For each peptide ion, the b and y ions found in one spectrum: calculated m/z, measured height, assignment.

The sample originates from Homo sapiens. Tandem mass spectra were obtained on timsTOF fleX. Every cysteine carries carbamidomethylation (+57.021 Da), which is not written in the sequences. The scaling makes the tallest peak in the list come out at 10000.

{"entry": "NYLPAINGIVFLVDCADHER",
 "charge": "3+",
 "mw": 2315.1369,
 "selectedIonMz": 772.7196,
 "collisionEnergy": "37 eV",
 "ms2": {"627.2845": [309, "y5"],"631.2852": [450, "y10++"],"680.8193": [300, "y11++"],"843.4359": [344, "b8"],"879.4356": [600, "y15++"],"902.3421": [662, "y7"],"914.9542": [467, "y16++"],"956.5200": [476, "b9"],"963.4805": [10000, "y17++"],"1001.4105": [741, "y8"],"1020.0226": [873, "y18++"],"1071.5199": [203, "b19++"],"1101.5542": [115, "y19++"],"1114.4946": [123, "y9"]}}

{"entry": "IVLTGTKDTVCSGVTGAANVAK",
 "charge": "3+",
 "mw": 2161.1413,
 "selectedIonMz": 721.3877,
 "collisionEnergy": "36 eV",
 "ms2": {"630.3569": [1042, "y7"],"828.4825": [625, "b8"],"830.4730": [1302, "y9"],"887.4945": [10000, "y10"],"918.9597": [4949, "y19++"],"929.5302": [7134, "b9"],"973.0066": [1354, "b20++"],"974.5266": [6196, "y11"],"975.5016": [4895, "y20++"],"1025.0359": [4324, "y21++"],"1028.5986": [5210, "b10"],"1134.5571": [2500, "y12"],"1188.6293": [1406, "b11"],"1233.6256": [3125, "y13"]}}

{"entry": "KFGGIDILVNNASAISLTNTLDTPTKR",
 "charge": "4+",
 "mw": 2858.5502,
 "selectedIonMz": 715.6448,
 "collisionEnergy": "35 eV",
 "ms2": {"586.3271": [6821, "b11++"],"602.3621": [5767, "y5"],"630.3513": [7295, "y11++"],"809.4440": [2942, "y15++"],"830.4730": [4470, "y7"],"844.4927": [3293, "b8"],"844.9625": [6821, "y16++"],"901.9839": [10000, "y17++"],"931.5208": [1765, "y8"],"943.5612": [6704, "b9"],"959.0054": [9414, "y18++"],"1008.5397": [6821, "y19++"],"1045.5636": [5649, "y9"],"1057.6040": [3176, "b10"],"1129.6050": [2705, "b22++"],"1171.6470": [6704, "b11"]}}

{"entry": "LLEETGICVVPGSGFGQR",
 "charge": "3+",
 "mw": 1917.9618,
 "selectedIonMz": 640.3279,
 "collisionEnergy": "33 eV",
 "ms2": {"651.3209": [5410, "y6"],"717.8616": [8472, "y14++"],"805.3951": [4707, "y8"],"903.4462": [5884, "y17++"],"904.4636": [2825, "y9"],"916.4445": [1294, "b8"],"1003.5320": [2705, "y10"],"1015.5129": [10000, "b9"],"1114.5813": [4470, "b10"],"1163.5626": [2588, "y11"]}}

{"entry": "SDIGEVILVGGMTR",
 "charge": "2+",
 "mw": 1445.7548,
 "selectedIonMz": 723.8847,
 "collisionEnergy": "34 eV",
 "ms2": {"846.4866": [1968, "y8"],"926.5193": [984, "b9"],"945.5550": [10000, "y9"],"983.5408": [2328, "b10"],"1040.5623": [853, "b11"],"1074.5975": [426, "y10"],"1131.6190": [2559, "y11"]}}

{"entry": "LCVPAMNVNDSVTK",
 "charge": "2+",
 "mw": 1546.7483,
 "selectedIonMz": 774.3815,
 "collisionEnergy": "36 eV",
 "ms2": {"876.4421": [6514, "y8"],"885.4321": [4092, "b8"],"1007.4826": [9395, "y9"],"1078.5198": [4546, "y10"],"1114.5020": [10000, "b10"],"1175.5725": [6362, "y11"],"1300.6024": [3333, "b12"]}}

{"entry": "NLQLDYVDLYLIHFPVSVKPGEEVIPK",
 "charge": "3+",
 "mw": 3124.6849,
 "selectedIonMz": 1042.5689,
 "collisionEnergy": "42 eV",
 "ms2": {"868.4775": [1862, "y8"],"874.4564": [2966, "b14++"],"888.5063": [2069, "y16++"],"945.0484": [5933, "y17++"],"961.4625": [4758, "b8"],"972.5169": [3447, "b16++"],"996.5724": [3586, "y9"],"1016.0330": [4690, "b17++"],"1026.5801": [690, "y18++"],"1065.5671": [3518, "b18++"],"1074.5466": [3311, "b9"],"1083.1221": [10000, "y19++"],"1140.6355": [2827, "y20++"],"1190.1698": [3035, "y21++"],"1237.6100": [2069, "b10"]}}

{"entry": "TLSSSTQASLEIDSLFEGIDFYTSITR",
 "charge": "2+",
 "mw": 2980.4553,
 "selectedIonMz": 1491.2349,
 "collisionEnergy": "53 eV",
 "ms2": {"863.4105": [4631, "b9"],"887.4622": [3264, "y7"],"976.4946": [2421, "b10"],"1002.4891": [10000, "y8"],"1115.5731": [1053, "y9"]}}

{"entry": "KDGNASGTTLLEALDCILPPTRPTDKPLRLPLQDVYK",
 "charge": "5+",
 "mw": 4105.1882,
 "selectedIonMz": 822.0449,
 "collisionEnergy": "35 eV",
 "ms2": {"862.4669": [8027, "y7"],"880.4302": [9717, "b17++"],"936.9722": [6763, "b18++"],"945.4636": [6479, "b10"],"975.5510": [7607, "y8"],"1058.5476": [7324, "b11"],"1117.6365": [10000, "y19++"]}}

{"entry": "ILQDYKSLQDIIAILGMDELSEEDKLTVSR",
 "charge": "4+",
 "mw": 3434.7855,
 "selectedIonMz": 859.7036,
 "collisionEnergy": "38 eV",
 "ms2": {"826.3958": [1357, "y14++"],"854.9066": [4841, "y15++"],"911.4485": [2896, "y16++"],"961.5353": [950, "b8"],"967.9906": [2262, "y17++"],"1003.5092": [10000, "y18++"],"1016.0452": [1312, "b18++"],"1060.0511": [3530, "y19++"],"1076.5582": [1222, "y9"]}}